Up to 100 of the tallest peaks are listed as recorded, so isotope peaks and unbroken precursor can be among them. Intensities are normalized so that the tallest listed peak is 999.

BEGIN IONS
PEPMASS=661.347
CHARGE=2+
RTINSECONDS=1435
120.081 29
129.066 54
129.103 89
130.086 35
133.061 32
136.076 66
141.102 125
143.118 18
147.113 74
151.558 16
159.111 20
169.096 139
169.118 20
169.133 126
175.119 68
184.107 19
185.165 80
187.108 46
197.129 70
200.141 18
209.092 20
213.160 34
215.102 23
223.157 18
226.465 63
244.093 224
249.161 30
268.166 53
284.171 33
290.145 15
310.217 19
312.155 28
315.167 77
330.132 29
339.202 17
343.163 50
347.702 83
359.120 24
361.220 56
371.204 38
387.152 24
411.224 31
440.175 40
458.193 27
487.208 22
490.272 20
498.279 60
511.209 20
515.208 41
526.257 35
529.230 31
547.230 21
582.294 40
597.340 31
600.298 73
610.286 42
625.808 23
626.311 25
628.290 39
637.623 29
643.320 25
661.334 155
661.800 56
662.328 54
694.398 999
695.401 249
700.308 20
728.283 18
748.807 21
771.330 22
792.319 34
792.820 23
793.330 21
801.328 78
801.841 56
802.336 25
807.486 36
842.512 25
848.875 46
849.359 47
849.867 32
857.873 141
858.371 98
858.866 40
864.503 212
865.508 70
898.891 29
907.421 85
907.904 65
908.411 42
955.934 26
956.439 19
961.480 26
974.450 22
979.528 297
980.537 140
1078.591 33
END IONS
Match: GADVDGIPVHSVR
Match probability: 99%
Modifications: none
Chemical formula: C56H92N18O19
Calculated mass: 1320.6786 Da
Matched intensity: 58%
Precursor neutral mass: 1320.679 Da
Residues the ladder does not order: G1-A2, S11-V12
Assignments: {"175.119": "y1", "361.220": "y3", "498.279": "y4", "597.340": "y5", "694.398": "y6", "347.702": "y6(2+)", "807.486": "y7", "864.503": "y8", "979.528": "y9", "490.272": "y9(2+)", "1078.591": "y10", "129.066": "b2", "244.093": "b3", "343.163": "b4", "458.193": "b5", "515.208": "b6", "628.290": "b7", "961.480": "b10", "440.175": "b5-H2O", "610.286": "b7-H2O", "315.167": "a4", "600.298": "a7", "159.111": "SV-CO internal", "169.096": "SV-H2O internal", "169.133": "PV-CO internal", "187.108": "SV internal", "197.129": "PV internal", "215.102": "DV internal", "268.166": "GIP internal", "330.132": "DVD internal", "387.152": "DVDG internal", "695.401": "y6 M+1", "865.508": "y8 M+1", "980.537": "y9 M+1"}

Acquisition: Experimental condition: organism: Mycobacterium smegmatis; material: cell lysate immunoprecipitate; treatment: anti-FLAG pull-down; time: 12 h growth. Enzyme used for proteolysis: trypsin. Which instrument and fragmentation? orbitrap and HCD.